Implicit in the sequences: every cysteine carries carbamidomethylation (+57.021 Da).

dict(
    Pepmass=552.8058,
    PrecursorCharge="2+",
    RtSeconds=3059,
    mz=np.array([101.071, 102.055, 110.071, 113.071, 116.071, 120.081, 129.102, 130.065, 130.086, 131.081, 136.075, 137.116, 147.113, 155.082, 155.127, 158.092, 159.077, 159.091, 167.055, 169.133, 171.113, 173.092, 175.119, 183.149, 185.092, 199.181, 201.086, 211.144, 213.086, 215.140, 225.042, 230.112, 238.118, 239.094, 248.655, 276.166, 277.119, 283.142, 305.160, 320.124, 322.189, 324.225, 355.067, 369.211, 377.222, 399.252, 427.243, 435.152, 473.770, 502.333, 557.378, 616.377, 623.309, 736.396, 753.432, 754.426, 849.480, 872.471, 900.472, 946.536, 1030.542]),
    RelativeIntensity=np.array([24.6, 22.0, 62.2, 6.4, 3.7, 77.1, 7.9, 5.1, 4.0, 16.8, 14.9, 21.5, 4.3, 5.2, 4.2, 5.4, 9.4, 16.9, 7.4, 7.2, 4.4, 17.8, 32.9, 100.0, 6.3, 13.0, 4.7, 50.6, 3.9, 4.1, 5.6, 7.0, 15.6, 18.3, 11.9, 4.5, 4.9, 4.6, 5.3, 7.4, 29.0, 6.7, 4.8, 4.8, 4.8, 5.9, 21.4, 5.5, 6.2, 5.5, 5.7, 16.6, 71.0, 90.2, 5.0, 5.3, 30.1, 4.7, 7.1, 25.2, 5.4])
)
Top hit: GTPLLATEFR
How sure: 99%
Modified residues: none
Elemental formula: C50H81N13O15
Theoretical neutral mass: 1103.5975 Da
Precursor mass error: -0.4 ppm
Intensity explained: 63%
Cleavages seen: 6 of 9
Taxon: Homo sapiens
Residues whose order the peaks leave open: G1-T2, A6-E8
Peak labels: 175.12 y1; 322.19 y2; 623.31 y5; 736.40 y6; 849.48 y7; 946.54 y8; 473.77 y8++; 159.08 b2; 369.21 b4; 158.09 y1-NH3; 305.16 y2-NH3; 1030.54 y9-NH3; 238.12 b3-H2O; 131.08 a2; 155.08 AT-H2O internal; 173.09 AT internal; 183.15 PL-CO internal; 211.14 PL internal; 277.12 EF internal; 324.23 PLL internal; 102.06 immonium E; 120.08 immonium F

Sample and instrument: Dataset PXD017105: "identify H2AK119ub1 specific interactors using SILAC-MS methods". Organism: Homo sapiens. Recorded for this sample: strain: HEK293T; material: nuclear extract pull-down; extract: mononucleosome pull-down, in-gel digest; bait: H2AK119ub1 mononucleosome and unmodified H2A mononucleosome mixed. Digestion protease: trypsin. Instrument: Q Exactive, HCD.